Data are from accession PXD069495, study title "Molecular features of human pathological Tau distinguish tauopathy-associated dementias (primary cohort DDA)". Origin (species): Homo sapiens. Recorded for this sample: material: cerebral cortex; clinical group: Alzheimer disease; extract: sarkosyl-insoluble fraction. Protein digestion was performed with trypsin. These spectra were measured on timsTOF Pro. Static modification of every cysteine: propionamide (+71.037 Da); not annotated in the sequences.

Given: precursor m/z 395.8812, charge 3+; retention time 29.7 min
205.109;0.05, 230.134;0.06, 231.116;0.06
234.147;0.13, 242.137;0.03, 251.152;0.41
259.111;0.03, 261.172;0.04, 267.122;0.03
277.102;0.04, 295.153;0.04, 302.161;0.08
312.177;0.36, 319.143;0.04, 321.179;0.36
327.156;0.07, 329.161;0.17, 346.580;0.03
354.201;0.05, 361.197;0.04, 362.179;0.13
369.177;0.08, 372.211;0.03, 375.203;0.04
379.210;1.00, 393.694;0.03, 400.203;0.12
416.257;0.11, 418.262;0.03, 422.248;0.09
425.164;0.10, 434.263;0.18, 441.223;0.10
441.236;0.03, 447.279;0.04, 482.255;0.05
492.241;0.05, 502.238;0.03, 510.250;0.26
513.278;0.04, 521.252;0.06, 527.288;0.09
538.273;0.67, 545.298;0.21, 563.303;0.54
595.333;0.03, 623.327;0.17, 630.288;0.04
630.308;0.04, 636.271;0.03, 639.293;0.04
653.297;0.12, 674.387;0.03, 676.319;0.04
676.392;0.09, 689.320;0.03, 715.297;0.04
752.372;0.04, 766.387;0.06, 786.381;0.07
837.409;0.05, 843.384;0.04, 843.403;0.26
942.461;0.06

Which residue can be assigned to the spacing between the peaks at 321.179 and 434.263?
For a gap of 113.084, the match is leucine or isoleucine (L/I), with residue mass 113.084.

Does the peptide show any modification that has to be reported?
No.

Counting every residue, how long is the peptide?
The peptide is 10 residues long.

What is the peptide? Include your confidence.
LHQMIELSSK
Match probability: 99%

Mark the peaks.
mz,ion
234.15,y2
251.15,b2
321.18,y3
361.20,b3-H2O
362.18,b3-NH3
379.21,b3
416.26,y4-H2O
434.26,y4
482.26,a4
492.24,b4-H2O
502.24,QMIE internal
510.25,b4
545.30,y5-H2O
563.30,y5
623.33,b5
676.39,y6
752.37,b6

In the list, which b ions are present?
b2, b3, b4, b5 and b6.

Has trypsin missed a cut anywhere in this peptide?
It has none.

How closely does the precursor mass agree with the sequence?
The calculated m/z equals 395.8814; accordingly, the error equals -0.5 ppm.

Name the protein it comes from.
Heat shock 70 kDa protein 12A (HSPA12A, O43301), residues 251 to 260.